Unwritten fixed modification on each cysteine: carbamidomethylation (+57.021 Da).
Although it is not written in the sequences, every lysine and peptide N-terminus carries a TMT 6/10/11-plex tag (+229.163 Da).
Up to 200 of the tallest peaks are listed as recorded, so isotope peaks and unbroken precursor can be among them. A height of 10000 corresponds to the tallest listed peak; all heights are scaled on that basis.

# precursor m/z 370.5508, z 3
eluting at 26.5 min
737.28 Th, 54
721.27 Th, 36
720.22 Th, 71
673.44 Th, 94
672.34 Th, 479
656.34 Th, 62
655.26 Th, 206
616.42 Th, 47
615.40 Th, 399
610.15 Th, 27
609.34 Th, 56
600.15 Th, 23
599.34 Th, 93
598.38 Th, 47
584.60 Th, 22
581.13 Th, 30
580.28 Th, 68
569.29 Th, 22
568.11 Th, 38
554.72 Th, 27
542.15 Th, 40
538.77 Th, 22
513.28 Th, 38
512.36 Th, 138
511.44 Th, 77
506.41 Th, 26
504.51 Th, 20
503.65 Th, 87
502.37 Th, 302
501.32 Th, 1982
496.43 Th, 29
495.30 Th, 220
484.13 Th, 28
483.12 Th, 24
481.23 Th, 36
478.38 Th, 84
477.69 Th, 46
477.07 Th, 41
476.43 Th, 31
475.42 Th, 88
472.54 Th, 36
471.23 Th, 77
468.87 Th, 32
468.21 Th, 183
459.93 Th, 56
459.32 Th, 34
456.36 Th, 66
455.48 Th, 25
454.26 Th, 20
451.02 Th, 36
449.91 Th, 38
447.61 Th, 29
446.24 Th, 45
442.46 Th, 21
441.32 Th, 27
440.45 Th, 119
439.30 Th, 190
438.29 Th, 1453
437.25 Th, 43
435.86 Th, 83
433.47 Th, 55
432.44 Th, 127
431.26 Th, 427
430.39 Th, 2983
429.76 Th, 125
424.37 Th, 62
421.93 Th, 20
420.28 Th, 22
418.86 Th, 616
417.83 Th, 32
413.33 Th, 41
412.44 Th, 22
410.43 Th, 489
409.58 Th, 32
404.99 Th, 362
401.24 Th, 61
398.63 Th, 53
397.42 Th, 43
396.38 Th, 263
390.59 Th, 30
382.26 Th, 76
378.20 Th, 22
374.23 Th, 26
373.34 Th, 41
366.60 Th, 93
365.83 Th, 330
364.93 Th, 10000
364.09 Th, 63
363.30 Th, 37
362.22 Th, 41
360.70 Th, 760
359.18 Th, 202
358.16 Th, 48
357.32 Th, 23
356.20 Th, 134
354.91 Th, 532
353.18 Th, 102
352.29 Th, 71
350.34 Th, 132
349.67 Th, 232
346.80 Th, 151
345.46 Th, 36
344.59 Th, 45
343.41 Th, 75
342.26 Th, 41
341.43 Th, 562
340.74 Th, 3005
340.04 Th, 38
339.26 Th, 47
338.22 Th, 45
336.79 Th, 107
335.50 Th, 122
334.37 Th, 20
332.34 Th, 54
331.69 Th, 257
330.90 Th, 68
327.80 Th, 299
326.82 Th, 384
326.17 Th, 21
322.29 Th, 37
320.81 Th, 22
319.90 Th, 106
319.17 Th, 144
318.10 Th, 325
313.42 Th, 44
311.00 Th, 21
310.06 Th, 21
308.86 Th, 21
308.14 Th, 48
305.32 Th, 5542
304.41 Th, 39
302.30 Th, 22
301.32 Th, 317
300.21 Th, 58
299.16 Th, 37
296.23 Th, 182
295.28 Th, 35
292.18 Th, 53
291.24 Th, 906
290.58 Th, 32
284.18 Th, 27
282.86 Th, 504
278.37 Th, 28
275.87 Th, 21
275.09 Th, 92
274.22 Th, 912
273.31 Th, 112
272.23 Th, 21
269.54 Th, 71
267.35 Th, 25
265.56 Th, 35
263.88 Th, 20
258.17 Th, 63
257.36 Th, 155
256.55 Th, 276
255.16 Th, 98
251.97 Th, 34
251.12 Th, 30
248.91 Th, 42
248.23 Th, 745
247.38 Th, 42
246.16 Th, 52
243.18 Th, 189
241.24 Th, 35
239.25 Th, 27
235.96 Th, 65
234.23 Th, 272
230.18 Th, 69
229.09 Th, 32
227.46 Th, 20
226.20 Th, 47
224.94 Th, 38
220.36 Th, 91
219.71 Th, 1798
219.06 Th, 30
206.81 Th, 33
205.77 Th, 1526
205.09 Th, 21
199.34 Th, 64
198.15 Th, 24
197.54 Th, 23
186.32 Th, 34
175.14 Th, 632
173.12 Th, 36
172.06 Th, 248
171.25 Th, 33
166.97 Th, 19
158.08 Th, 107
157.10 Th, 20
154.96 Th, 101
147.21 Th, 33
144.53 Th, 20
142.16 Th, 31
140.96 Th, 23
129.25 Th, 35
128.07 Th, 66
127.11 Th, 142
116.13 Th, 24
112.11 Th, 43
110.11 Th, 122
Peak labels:
175.14  y1
219.71  b2 2+
248.23  b3 2+
274.22  y2
301.32  b1
305.32  b4 2+
340.74  b5 2+
364.93  parent-H2O 3+
418.86  b7 2+
430.39  y4
431.26  y4 iso1
438.29  b2
439.30  b2 iso1
495.30  b3
496.43  b3 iso1
501.32  y5
502.37  y5 iso1
615.40  y6
616.42  y6 iso1
672.34  y7
673.44  y7 iso1
Rank 1: AHGNAGVVR
Posterior probability: 99%
Next best: -
Formula: C44[13C]4H81N16[15N]O13
Monoisotopic mass: 1108.6304 Da
Error: +0.1 ppm
Share of listed intensity explained: 65%
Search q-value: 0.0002
Stretches of unproven order: G6-V7

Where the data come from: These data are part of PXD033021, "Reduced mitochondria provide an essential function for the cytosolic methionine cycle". Material from Paratrimastix pyriformis was analysed. Sample conditions: material: cells; tmt channels: differential centrifugation subcellular fractions (LOPIT). Digestion enzyme: trypsin. How were the spectra acquired? On Orbitrap Fusion, using CID. Fragments were measured at unit resolution, so match them within 0.5 m/z.